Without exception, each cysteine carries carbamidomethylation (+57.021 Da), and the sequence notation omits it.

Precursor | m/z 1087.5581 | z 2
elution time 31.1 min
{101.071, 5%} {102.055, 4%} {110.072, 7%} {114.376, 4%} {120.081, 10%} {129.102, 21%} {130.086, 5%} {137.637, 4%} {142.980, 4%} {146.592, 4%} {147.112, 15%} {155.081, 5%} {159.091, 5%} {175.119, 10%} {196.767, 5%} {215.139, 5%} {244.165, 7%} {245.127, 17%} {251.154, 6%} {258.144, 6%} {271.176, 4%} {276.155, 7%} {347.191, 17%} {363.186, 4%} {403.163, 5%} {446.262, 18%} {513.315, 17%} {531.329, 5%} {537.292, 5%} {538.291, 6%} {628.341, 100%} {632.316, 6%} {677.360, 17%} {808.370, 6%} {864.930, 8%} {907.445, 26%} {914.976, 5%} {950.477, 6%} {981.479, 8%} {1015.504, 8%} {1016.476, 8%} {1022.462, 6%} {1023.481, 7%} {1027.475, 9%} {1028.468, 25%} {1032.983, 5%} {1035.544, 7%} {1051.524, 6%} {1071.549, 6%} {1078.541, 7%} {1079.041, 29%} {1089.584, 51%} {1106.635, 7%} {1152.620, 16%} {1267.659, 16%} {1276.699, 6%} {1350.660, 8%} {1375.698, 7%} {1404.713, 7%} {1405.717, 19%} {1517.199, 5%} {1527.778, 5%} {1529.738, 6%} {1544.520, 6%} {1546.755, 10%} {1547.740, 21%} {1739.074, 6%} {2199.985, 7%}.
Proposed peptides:
  LRKDDPVTNLN[+0.9840]NAFEVAEK	almost certain
Formula: C94H152N26O33; Precursor error: +0.1 ppm; Explained intensity: 47%; Bonds covered: 9 of 18; Protein match: Alpha-actinin-4 (ACTN4, O43707); Residues: 215-233; Organism: Homo sapiens; Residues whose order the peaks leave open: L1-D4, P6-V7, T8-L10, N12-E15
Matched peaks: 102.055 [imm(E)] | 120.081 [imm(F)] | 129.102 [y_1-H2O] | 130.086 [y_1-NH3] | 147.112 [y_1] | 258.144 [y_2-H2O] | 276.155 [y_2] | 347.191 [y_3] | 446.262 [y_4] | 513.315 [b_4] | 628.341 [b_5] | 864.930 [b_15 2+] | 907.445 [y_8] | 1022.462 [y_9] | 1078.541 [prec-H2O 2+] | 1079.041 [prec-NH3 2+] | 1152.620 [b_10] | 1267.659 [b_11] | 1350.660 [y_12] | 1529.738 [y_14-NH3] | 1546.755 [y_14]

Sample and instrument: Organism(s): Homo sapiens. Sample conditions: run type: fraction series; strain: MHCC97H; material: cells; health: hepatocellular carcinoma; method: Q Exactive, data-dependent LC-MS/MS. Which fragmentation method? HCD.